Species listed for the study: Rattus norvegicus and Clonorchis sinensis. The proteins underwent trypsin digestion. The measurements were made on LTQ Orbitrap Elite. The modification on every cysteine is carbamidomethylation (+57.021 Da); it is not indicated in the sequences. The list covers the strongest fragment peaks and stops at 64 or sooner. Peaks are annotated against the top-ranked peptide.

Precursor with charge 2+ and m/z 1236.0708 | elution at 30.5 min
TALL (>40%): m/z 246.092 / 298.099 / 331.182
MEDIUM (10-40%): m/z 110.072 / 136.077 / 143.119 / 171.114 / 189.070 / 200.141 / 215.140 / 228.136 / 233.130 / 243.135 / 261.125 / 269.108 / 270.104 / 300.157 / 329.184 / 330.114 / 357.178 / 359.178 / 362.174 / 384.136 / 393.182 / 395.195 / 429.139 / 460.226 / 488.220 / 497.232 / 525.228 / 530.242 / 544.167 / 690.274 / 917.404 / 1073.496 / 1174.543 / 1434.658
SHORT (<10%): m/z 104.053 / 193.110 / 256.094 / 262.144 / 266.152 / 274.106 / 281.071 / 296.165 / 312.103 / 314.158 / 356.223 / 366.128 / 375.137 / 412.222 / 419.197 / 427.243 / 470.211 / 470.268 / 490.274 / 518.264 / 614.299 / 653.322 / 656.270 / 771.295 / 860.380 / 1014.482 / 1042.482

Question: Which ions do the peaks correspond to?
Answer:
262.14	y2 +DK
393.18	y3 +M
530.24	y4 +H
690.27	y5 +C
860.38	y7 +GI
917.40	y8 +G
1073.50	y10 +GV
1174.54	y11 +T
1434.66	y13 +PY
189.07	b2 +MG
246.09	b3 +G
359.18	b4 +L
488.22	b5 +E
470.21	b5-18
331.18	a4
460.23	a5
228.14	internal GGL
256.09	internal ASD-18
274.11	internal ASD
300.16	internal GLE
356.22	internal LEL
357.18	internal GGLE
362.17	internal PYT
384.14	internal HMD
419.20	internal PYTG
429.14	internal CHM
518.26	internal PYTGV
544.17	internal CHMD
104.05	M immonium
110.07	H immonium
136.08	Y immonium

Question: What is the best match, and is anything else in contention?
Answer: MGGLELASDYPYTGVGGICHMDK (99%)

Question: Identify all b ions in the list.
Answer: b2, b3, b4 and b5.

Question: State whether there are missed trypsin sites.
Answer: No missed sites.

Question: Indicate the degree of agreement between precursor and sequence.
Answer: By calculation the m/z is 1236.0556, which means an error of +12.3 ppm.

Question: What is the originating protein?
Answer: Cysteine protease (CP8, Q0ZM44, Clonorchis sinensis), residues 192 to 214; the same sequence is also encoded elsewhere (other genes: 6).